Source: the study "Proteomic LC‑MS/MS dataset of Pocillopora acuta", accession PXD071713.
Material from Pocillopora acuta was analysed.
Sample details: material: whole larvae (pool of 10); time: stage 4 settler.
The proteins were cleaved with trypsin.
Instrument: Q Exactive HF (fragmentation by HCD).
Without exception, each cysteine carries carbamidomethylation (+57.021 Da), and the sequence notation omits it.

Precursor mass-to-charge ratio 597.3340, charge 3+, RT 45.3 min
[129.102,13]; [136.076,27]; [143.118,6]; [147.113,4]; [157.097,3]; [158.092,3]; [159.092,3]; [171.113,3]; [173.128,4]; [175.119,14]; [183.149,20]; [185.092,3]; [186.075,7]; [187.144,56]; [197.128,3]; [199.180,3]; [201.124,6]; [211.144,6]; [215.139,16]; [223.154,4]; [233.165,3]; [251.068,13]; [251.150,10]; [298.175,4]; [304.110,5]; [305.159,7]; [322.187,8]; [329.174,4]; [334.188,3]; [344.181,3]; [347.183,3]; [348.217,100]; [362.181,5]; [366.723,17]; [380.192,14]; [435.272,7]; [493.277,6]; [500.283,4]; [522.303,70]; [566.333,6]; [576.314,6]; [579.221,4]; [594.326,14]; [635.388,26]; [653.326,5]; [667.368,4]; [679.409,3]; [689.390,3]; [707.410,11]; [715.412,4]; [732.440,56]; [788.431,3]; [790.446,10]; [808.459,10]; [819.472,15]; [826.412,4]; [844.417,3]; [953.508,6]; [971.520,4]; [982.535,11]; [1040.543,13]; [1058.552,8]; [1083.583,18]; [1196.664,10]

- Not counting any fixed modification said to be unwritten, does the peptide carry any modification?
  No, none.

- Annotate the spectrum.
  y4 (522.303), a2 (187.144), y6 (732.440), immonium Y (136.076), y5 (635.388), internal PI-CO (183.149), y9 (1083.583), y6++ (366.723), b2 (215.139), y7 (819.472), y1 (175.119), b5 (594.326), internal ELH (380.192), b9-H2O (1040.543), b6 (707.410), y8 (982.535), internal LH (251.150), y10 (1196.664), b7 (808.459), b7-H2O (790.446), y2 (322.187), b9 (1058.552), y3 (435.272), y2-NH3 (305.159), internal LELH (493.277), b8-H2O (953.508), b5-H2O (576.314), internal PI (211.144), internal IS (201.124), a5 (566.333), internal ELH-H2O (362.181), y6-NH3 (715.412), internal IS-CO (173.128), b8 (971.520), internal LH-CO (223.154), y11++ (667.368), internal SPI (298.175), b3 (344.181), b2-H2O (197.128), internal SP (185.092), y1-NH3 (158.092), y13++ (788.431), a6 (679.409), internal SP-CO (157.097)

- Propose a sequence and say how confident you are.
  1. TLELHLTYSPISLFR - 99%